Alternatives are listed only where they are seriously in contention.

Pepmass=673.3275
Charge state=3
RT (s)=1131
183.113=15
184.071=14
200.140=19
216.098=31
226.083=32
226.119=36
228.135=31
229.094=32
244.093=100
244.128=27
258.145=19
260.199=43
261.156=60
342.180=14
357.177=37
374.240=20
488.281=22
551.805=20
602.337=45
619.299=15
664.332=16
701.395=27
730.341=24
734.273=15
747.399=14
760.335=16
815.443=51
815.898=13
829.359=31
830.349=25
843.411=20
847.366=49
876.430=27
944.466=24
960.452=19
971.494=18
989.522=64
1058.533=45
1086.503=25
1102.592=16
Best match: INDKC[+57.0215]ESINENVNNINK
Chance of being right: 99%
Close rivals: -
Modified residues: carbamidomethylation on C5
Theoretical neutral mass: 2016.9535 Da
Precursor error: +3.6 ppm
Explained intensity: 48%
Backbone bonds with an ion: 11 of 16
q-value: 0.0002
Measured neutral mass: 2016.961 Da
Annotated peaks:
m/z 261.156: y2 +NK
m/z 374.240: y3 +I
m/z 488.281: y4 +N
m/z 602.337: y5 +N
m/z 701.395: y6 +V
m/z 815.443: y7 +N
m/z 944.466: y8 +E
m/z 1058.533: y9 +N
m/z 228.135: b2 +IN
m/z 760.335: b6
m/z 847.366: b7 +S
m/z 960.452: b8 +I
m/z 244.128: y2-NH3
m/z 829.359: b7-H2O
m/z 830.349: b7-NH3
m/z 200.140: a2
m/z 229.094: int. NN
m/z 342.180: int. NNI
Another precursor seems to contribute: NEIIEKEDDIK/2 at m/z 673.35, with b2 244.093, y2 260.199, b3 357.177, y5 619.299, y7 876.430, y8 989.522, b9 1086.503

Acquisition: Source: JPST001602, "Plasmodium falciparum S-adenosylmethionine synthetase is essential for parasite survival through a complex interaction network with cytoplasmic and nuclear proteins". Recorded for this sample: organism: Plasmodium falciparum; strain: NF54; extract: streptavidin pull-down of biotinylated proteins; method: nanoLC-MS/MS Orbitrap Exploris 480 DDA positive mode. Peptides were produced with trypsin as the protease. Fragmented by HCD.